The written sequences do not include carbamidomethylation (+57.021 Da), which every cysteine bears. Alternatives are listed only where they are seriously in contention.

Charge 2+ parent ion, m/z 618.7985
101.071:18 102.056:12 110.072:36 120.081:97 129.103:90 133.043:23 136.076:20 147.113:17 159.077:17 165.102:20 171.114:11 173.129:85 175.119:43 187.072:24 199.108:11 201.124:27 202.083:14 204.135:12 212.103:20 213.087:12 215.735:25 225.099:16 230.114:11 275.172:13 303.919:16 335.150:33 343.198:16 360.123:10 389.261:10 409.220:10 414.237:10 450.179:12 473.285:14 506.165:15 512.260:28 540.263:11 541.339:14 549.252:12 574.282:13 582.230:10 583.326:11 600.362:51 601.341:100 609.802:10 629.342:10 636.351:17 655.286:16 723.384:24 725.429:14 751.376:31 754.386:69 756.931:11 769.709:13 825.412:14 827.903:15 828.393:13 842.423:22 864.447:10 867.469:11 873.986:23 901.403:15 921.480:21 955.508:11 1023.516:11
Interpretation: GEEGLDYGGIAR [0.60] / GEEGLDYGGLAR [0.30]
These differ only by I and L, which have the same mass.
Fragment ions under the best match:
m/z 175.119: y1+
m/z 473.285: y5+
m/z 636.351: y6+
m/z 751.376: y7+
m/z 921.480: y9+
m/z 187.072: b2+
m/z 159.077: a2+
m/z 102.056: imm(E)
m/z 136.076: imm(Y)

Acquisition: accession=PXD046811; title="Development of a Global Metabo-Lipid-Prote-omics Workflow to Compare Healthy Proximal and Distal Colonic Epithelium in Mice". The biological material was derived from Mus musculus. The enzyme used for digestion was trypsin. Instrument and fragmentation method: Q Exactive HF-X, HCD.